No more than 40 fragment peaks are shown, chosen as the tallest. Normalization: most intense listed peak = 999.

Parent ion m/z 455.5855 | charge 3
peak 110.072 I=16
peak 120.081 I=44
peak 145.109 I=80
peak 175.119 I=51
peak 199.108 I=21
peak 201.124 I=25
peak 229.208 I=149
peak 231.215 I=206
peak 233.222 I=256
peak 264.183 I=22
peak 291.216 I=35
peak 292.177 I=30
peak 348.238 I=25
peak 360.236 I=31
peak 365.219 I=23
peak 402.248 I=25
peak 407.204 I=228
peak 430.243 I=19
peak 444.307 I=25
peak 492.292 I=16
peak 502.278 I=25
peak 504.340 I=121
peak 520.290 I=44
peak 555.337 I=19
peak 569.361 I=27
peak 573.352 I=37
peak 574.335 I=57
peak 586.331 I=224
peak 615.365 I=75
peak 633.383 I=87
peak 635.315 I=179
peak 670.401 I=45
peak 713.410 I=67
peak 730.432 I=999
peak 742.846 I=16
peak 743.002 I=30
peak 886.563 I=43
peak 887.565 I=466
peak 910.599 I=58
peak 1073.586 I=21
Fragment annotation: {"immonium F": 120.081, "intact tag": 145.109, "y1": 175.119, "a1": 264.183, "b1": 292.177, "internal-EK[iTRAQ4plex]": 402.248, "b2": 407.204, "a3": 492.292, "b3-H2O": 502.278, "y3": 504.340, "b3": 520.290, "y4-H2O": 615.365, "y4": 633.383, "b4": 635.315, "y5-NH3": 713.410, "y5": 730.432, "y8": 1073.586}
Best match: [iTRAQ4plex]-FDIDPEK[iTRAQ4plex]GR
Confidence: confident
Elemental formula: C55[13C]6H97N15[15N]2O18
Calculated monoisotopic mass: 1363.7339 Da
Intensity explained: 53%
Backbone bonds with an ion: 7 of 8
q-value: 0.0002

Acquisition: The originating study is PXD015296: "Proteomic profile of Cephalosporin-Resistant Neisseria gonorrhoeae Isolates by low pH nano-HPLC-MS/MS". The material is from Neisseria gonorrhoeae. The enzyme used for digestion was trypsin. For these measurements the instrument was Q Exactive.